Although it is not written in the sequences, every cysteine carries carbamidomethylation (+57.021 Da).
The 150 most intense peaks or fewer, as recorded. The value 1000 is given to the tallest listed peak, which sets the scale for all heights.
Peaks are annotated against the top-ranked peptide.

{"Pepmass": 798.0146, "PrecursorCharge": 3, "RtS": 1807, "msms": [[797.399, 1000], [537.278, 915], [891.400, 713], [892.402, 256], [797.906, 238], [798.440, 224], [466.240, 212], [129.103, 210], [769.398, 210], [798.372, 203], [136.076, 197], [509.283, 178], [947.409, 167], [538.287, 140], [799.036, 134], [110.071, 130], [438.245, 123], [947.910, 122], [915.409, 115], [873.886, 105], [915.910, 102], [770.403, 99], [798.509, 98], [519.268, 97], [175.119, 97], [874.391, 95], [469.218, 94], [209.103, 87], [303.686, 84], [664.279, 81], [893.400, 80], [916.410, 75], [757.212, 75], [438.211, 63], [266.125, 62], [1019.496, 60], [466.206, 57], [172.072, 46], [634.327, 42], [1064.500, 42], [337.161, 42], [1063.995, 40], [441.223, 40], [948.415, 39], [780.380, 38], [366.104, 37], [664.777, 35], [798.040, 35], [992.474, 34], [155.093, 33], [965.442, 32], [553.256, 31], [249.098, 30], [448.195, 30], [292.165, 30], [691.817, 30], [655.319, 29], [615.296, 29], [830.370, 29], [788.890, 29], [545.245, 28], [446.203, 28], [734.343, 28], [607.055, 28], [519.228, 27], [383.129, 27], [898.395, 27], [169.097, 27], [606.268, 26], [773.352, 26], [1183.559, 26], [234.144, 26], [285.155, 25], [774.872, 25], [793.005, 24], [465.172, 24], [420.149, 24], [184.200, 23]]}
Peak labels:
175.119 y1 +R
606.268 y6
891.400 y9 +PST
446.203 y9++
1019.496 y10 +K
691.817 y13++ +EAY
773.352 y14++ +Y
830.370 y15++ +N
873.886 y16++ +S
947.409 y17++ +M(+15.99)
172.072 b2 +GN
915.409 y17-CH4SO++
383.129 b4-NH3
136.076 Y immonium
874.391 y16++ iso1
892.402 y9 iso1
893.400 y9 iso2
915.910 y17-CH4SO++ iso1
916.410 y17-CH4SO++ iso2
947.910 y17++ iso1
948.415 y17++ iso2
Top hit: GNNNVM(+15.99)SNYEAYKPSTGAMGDR (90%)
Formula: C97H150N30O37S2
Precursor error: +0.0 ppm
Share of listed intensity explained: 29%
Protein: ATP-dependent RNA helicase DDX42 (DDX42, Q86XP3)
Species: Homo sapiens
Precursor neutral mass: 2391.022 Da
Order not fixed by the main ion series: G1-N2, N3-V5, E10-Y12, P14-T16, G17-D21

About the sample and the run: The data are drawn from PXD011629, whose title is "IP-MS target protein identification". Experimental condition: material: SDS-PAGE gel band of immunoprecipitate; treatment: immunoprecipitation with monoclonal antibody; extract: antibody pull-down, in-gel digest. Peptides were produced with trypsin as the protease. MS2 fragmentation method: HCD.